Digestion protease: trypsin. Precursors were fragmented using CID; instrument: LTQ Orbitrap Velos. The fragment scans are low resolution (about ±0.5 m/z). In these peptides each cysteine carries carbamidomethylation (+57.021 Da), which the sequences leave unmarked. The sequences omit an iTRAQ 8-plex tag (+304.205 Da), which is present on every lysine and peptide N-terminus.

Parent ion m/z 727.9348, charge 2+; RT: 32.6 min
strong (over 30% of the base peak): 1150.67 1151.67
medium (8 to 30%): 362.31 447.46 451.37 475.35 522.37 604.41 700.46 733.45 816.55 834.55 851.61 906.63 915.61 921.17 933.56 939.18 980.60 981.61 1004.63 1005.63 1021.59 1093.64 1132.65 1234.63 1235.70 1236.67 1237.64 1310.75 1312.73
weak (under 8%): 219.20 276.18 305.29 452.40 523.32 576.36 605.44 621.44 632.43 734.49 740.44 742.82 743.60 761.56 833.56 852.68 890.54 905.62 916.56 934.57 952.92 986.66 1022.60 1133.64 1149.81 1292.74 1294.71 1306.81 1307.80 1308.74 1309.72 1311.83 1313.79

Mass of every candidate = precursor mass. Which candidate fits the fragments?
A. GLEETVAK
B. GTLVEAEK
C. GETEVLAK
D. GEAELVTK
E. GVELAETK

Pick A, GLEETVAK.

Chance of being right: 0.99
Identified fragments: 451.37 -> y1, 522.37 -> y2, 621.44 -> y3, 851.61 -> y5, 980.60 -> y6, 1093.64 -> y7, 362.31 -> b1, 475.35 -> b2, 604.41 -> b3, 733.45 -> b4, 933.56 -> b6, 1004.63 -> b7, 833.56 -> y5-H2O, 816.55 -> b5-H2O, 915.61 -> b6-H2O, 986.66 -> b7-H2O, 447.46 -> a2, 576.36 -> a3, 905.62 -> a6, 834.55 -> b5 or y5-NH3, 452.40 -> y1 M+1, 523.32 -> y2 M+1, 605.44 -> b3 M+1, 734.49 -> b4 M+1, 852.68 -> y5 M+1, 934.57 -> b6 M+1, 981.61 -> y6 M+1, 1005.63 -> b7 M+1